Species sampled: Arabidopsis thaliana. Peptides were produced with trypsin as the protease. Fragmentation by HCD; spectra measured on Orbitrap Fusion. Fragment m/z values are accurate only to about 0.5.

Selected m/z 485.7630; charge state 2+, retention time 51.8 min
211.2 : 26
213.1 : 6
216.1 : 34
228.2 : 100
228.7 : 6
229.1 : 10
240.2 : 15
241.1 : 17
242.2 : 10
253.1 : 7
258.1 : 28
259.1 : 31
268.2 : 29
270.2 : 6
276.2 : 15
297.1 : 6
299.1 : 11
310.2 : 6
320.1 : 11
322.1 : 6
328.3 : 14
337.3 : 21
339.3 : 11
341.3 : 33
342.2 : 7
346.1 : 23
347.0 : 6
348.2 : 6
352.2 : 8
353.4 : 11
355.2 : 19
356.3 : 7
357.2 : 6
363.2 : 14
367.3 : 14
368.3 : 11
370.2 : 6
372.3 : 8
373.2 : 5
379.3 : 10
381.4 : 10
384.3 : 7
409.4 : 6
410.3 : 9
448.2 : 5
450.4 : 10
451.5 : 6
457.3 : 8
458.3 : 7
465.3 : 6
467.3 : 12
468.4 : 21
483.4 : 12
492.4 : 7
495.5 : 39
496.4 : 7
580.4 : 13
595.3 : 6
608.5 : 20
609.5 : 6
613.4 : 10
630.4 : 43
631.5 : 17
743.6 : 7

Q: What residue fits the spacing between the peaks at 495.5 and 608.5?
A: Delta = 113.0; match: leucine or isoleucine (L/I) (residue mass 113.1).

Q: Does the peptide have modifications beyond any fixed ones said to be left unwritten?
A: No reportable modification.

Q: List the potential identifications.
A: VQLPGLSQE
How sure: very strong, 98%

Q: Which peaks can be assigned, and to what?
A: {"228.2": "b2", "630.4": "y6", "495.5": "b5", "341.3": "b3", "211.2": "b2-NH3", "608.5": "b6", "631.5": "y6 13C", "276.2": "y2", "363.2": "y3", "613.4": "y6-NH3", "496.4": "b5 13C", "743.6": "y7", "609.5": "b6 13C"}

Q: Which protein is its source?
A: ATP-dependent zinc metalloprotease FTSH 2, chloroplastic (FTSH2, O80860), residues 136 to 144 (shared; other genes: 5).

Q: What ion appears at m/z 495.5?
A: The signal at m/z 495.5 is annotated b5: the first 5 residues (VQLPG), charge 1+.

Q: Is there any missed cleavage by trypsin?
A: None present.

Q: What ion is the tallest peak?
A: The peak at m/z 228.2 comes from b2, that is, the first 2 residues (VQ), charge 1+.